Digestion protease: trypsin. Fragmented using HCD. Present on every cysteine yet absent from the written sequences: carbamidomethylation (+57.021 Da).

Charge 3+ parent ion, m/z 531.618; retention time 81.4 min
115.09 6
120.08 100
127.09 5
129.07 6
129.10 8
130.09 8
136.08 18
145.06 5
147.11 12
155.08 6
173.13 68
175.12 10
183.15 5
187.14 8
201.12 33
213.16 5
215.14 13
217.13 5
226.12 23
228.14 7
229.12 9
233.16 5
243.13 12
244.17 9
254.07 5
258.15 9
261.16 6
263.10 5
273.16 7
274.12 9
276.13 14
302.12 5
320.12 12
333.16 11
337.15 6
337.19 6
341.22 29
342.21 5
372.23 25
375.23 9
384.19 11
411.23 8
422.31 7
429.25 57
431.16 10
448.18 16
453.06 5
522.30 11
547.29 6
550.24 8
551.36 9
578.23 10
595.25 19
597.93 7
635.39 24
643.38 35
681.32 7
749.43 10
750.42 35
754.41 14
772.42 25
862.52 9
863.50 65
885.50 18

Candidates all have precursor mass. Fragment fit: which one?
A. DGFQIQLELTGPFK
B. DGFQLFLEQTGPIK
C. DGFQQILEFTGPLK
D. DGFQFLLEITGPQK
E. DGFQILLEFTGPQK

D, i.e. DGFQFLLEITGPQK.

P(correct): 99%
Annotation: imm. F (120.08), y1-18 (129.10), y1-17 (130.09), a2 (145.06), y1 (147.11), y2-17 (258.15), b3-18 (302.12), b3 (320.12), int. GFQ (333.16), y3 (372.23), int. TGPQ (384.19), y4 (429.25), b4-17 (431.16), b4 (448.18), b5-17 (578.23), b5 (595.25), y6 (643.38), y7-18 (754.41), y7 (772.42), y8 (885.50)